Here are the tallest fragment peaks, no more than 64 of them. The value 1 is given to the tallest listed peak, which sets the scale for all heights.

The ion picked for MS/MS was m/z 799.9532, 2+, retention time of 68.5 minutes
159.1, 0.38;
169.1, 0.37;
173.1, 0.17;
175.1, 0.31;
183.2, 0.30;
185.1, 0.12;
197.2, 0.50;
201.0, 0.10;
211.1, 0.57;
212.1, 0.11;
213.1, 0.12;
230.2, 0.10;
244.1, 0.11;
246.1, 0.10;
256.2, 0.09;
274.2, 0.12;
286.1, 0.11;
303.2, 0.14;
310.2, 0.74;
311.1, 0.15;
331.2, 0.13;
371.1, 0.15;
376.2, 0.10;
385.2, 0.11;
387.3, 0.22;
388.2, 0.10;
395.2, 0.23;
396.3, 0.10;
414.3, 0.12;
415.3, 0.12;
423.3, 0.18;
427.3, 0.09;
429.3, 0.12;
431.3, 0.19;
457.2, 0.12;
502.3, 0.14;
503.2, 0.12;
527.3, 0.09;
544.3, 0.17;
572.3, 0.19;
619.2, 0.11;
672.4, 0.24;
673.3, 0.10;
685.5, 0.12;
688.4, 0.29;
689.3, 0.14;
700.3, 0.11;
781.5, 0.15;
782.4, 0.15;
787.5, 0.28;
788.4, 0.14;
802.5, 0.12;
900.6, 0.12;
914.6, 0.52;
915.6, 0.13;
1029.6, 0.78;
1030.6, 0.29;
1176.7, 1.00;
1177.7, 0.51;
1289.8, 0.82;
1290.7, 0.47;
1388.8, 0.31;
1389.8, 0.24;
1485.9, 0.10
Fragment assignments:
mz,ion
175.1,y1
183.2,a2
211.1,b2
286.1,y2-NH3
303.2,y2
310.2,b3
414.3,y3-NH3
423.3,b4
431.3,y3
527.3,y4-NH3
544.3,y4
672.4,y5
673.3,y5 isotope
685.5,b6
914.6,y7
915.6,y7 isotope
1029.6,y8
1030.6,y8 isotope
1176.7,y9
1177.7,y9 isotope
1289.8,y10
1290.7,y10 isotope
1388.8,y11
1389.8,y11 isotope
1485.9,y12
First choice: LPVLFDIEQIQQR - 99%
Theoretical neutral mass: 1597.8828 Da
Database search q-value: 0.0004
Organism: Trypanosoma brucei
Measured neutral mass: 1597.892 Da
Order taken from the database: I7-E8

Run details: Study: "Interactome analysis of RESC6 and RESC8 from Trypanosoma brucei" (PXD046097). Sample origin: Trypanosoma brucei. The study asks how the organizer protein RESC14 shapes protein interactions within the RNA editing substrate binding complex in Trypanosoma brucei mitochondria. RESC6 and RESC8 were TurboID-tagged in a RESC14 RNAi background, biotinylated mitochondrial proteins were pulled down with streptavidin, and the parental 29-13 cells served as the negative control. Sample conditions: strain: procyclic form 29-13; material: mitochondrial extract; extract: streptavidin pulldown of biotinylated proteins; genotype: parental (no TurboID). Proteins were subjected to digestion with trypsin. Acquisition: HCD on Orbitrap Fusion Lumos. The fragment scans are low resolution (about ±0.5 m/z).